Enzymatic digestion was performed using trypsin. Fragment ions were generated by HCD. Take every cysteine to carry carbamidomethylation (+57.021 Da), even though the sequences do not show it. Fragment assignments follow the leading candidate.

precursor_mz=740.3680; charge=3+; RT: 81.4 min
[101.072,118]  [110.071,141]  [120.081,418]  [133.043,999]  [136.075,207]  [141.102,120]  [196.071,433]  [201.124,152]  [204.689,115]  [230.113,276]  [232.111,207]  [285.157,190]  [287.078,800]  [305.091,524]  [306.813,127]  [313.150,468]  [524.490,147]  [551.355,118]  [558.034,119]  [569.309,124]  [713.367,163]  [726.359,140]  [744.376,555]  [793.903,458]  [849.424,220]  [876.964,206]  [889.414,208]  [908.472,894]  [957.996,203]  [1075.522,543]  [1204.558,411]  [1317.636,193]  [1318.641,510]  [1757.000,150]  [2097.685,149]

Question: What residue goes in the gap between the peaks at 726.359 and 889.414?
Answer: The gap is 163.055, which matches tyrosine (Y), residue mass 163.063.

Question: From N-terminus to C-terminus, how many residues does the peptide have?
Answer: Residues: 19.

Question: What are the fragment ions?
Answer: immonium F = 120.08; immonium C(cam) = 133.04; immonium Y = 136.08; int. VT = 201.12; int. TQ = 230.11; b3-H2O = 287.08; b3 = 305.09; y5 = 726.36; y12^2 = 744.38; y13^2 = 793.90; y14-NH3^2 = 849.42; y6 = 889.41; y15^2 = 908.47; y16^2 = 958.00; y8 = 1075.52; y9 = 1204.56; y10 = 1317.64

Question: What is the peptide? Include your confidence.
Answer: {"GSCVTQVGLLESVYEM(ox)FRK": "almost certain"}

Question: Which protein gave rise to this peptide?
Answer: DNA-dependent protein kinase catalytic subunit (PRKDC, P78527), residues 1789 to 1807.

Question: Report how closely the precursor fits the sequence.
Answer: Against the calculated m/z of 740.3660, the error is +2.7 ppm.

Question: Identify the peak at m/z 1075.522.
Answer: m/z 1075.522 corresponds to y8, i.e. the last 8 residues (SVYEMFRK), charge 1+.

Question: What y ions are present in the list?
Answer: y5, y6, y8, y9, y10, y12, y13, y15 and y16.